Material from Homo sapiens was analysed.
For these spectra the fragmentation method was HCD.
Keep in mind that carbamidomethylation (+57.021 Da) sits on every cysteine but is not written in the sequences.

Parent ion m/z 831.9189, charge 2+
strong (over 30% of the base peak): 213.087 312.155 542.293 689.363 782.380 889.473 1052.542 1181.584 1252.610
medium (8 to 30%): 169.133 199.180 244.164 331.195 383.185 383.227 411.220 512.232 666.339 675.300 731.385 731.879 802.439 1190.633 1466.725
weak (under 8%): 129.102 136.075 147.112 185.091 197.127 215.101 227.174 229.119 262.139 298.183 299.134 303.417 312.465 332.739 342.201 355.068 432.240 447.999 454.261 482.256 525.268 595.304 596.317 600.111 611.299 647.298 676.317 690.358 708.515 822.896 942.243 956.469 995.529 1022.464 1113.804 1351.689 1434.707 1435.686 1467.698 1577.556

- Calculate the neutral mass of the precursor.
  1661.823 Da, found by subtracting 1.00728 from the m/z and multiplying the difference by 2.

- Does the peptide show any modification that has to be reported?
  The answer is no.

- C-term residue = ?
  Lysine (K)

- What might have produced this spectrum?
  VPDVAEYSLFPNSPK [99%]

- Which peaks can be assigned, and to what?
  - y1, 147.112
- y2, 244.164
- y3, 331.195
- y5, 542.293
- y6, 689.363
- y7, 802.439
- y8, 889.473
- y9, 1052.542
- y10, 1181.584
- y11, 1252.610
- y12, 1351.689
- y13, 1466.725
- y14^2, 782.380
- b2, 197.127
- b3, 312.155
- b4, 411.220
- b5, 482.256
- b6, 611.299
- y1-H2O, 129.102
- y5-NH3, 525.268
- b9-H2O, 956.469
- a2, 169.133
- a4, 383.227
- a5, 454.261
- parent-H2O^2, 822.896
- int(SP), 185.091
- int(PD), 213.087
- int(DV), 215.101
- int(PNS), 299.134
- int(PDVAE), 512.232
- Imm-Y, 136.075

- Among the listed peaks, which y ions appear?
  y1, y2, y3, y5, y6, y7, y8, y9, y10, y11, y12, y13 and y14.

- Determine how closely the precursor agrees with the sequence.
  We calculate m/z 831.9223, so the error is -4.1 ppm.

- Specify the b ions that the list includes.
  b2, b3, b4, b5 and b6.